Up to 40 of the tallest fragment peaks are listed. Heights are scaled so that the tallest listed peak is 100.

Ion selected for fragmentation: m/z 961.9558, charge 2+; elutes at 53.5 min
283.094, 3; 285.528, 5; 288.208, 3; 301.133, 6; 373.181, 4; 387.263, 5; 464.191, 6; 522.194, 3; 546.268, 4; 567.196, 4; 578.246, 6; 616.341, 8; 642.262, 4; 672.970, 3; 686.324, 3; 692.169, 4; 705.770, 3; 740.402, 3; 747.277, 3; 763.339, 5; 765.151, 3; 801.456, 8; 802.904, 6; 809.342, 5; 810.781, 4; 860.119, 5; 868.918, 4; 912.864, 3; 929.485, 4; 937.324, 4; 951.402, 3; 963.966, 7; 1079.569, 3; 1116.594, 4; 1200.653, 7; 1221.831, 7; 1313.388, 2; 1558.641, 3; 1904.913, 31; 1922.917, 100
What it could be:
  WNYNTEWEALNDVLR - about even, 60%
Assignments:
288.208 y(2)
616.341 y(5)
868.918 y(14)++
301.133 b(2)
464.191 b(3)
578.246 b(4)
802.904 y(13)-H2O++
1922.917 precursor

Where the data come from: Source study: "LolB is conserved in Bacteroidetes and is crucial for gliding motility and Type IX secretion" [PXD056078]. Species of origin: Flavobacterium johnsoniae. The sample was digested using trypsin. Source instrument: timsTOF Pro.